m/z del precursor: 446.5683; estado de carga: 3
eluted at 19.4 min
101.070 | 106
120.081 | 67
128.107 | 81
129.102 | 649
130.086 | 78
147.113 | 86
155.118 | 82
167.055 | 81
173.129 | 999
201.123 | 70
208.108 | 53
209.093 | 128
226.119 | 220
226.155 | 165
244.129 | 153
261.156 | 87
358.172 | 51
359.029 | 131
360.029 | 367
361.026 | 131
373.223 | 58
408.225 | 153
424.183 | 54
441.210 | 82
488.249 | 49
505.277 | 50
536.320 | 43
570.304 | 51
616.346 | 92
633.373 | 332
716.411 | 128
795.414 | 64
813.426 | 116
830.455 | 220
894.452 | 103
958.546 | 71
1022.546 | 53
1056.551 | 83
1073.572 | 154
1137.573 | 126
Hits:
  TVDKNM[Oxidation]PKFNK, 0.99
Chemical formula: C58H96N16O18S | Error: +1.6 ppm | Explained intensity: 67% | Cleavages seen: 8 of 10 | Source protein: WD repeat-containing protein 48 (WDR48, Q8TAF3) | Protein positions: 554-564 | Neutral mass: 1336.683 Da | Stretches of unproven order: T1-V2, N5-M6
Peaks accounted for:
- 120.081: imm(F)
- 129.102: y1-H2O
- 130.086: y1-NH3
- 147.113: y1
- 173.129: a2
- 201.123: b2
- 226.155: int PK
- 244.129: y2-NH3
- 261.156: y2
- 358.172: int DKN
- 373.223: int PKF
- 408.225: y3
- 536.320: y4
- 616.346: y5-NH3
- 633.373: y5
- 716.411: y6-CH4SO
- 830.455: y7-CH4SO
- 894.452: y7
- 958.546: y8-CH4SO
- 1022.546: y8
- 1073.572: y9-CH4SO
- 1137.573: y9

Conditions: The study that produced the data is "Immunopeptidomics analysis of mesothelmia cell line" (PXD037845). Species of origin: Homo sapiens. Keep in mind that nobody digested this sample with a protease before measuring it. The peptides were measured on Orbitrap Fusion.